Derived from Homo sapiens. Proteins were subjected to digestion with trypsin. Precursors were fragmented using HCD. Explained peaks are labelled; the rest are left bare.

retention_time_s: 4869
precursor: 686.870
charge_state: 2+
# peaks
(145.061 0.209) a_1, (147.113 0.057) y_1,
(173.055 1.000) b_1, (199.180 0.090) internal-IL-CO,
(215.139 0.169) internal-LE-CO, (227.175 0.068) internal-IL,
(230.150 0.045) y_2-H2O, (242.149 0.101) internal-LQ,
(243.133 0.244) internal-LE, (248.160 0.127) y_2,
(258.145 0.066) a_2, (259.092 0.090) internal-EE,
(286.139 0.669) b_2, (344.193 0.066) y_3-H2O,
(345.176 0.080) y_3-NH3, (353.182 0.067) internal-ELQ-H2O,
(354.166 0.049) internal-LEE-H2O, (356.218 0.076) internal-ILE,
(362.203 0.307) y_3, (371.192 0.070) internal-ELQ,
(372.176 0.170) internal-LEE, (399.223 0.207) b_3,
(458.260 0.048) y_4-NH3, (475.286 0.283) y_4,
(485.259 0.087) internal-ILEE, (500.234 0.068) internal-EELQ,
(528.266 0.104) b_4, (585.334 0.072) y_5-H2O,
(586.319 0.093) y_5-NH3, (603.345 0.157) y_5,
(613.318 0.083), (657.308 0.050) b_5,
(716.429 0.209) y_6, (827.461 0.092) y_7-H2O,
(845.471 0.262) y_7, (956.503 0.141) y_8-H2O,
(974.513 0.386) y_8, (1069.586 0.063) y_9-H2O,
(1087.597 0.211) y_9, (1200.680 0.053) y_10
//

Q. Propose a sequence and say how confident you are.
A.
- [Carbamyl]-EILEELQLNTK (confident, 99%)